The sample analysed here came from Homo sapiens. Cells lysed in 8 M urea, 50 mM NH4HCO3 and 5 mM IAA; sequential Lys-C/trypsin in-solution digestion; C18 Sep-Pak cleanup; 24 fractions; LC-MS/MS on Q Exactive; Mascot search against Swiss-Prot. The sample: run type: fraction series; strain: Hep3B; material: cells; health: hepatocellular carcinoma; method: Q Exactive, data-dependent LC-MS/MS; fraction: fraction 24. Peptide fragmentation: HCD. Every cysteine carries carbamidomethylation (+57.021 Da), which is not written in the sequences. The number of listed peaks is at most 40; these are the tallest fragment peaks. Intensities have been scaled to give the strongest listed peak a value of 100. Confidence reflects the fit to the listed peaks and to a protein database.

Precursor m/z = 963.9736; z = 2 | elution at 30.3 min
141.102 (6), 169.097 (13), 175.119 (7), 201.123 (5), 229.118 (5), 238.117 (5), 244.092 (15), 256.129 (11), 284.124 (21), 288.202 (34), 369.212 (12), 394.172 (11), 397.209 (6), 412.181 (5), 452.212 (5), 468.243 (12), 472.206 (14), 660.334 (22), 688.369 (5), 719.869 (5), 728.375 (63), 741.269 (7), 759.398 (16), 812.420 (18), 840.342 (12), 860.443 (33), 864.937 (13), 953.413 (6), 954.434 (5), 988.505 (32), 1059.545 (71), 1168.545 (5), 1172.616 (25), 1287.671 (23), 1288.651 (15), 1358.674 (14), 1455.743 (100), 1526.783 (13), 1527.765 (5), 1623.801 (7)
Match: [Acetyl]-SSSPAPADIAQTVQEDLR
Match probability: 99%
Molecular formula: C80H131N23O32 | Theoretical neutral mass: 1925.9330 Da | Matched intensity: 80% | Neutral mass: 1925.933 Da | Residues the ladder does not order: S1-S3, A7-D8, Q14-D16
Annotated peaks: 141.102 int PA-CO, 169.097 int PA, 175.119 y1, 201.123 int TV, 229.118 int DI, 238.117 int SPA-H2O, 256.129 int SPA, 284.124 int PAD, 288.202 y2, 397.209 int PADI, 452.212 int PAPAD, 468.243 int PADIA, 472.206 b5, 660.334 y5, 719.869 y13-NH3^2, 728.375 y13^2, 759.398 y6, 812.420 y15^2, 860.443 y7, 988.505 y8, 1059.545 y9, 1168.545 b12, 1172.616 y10, 1358.674 y12, 1455.743 y13, 1526.783 y14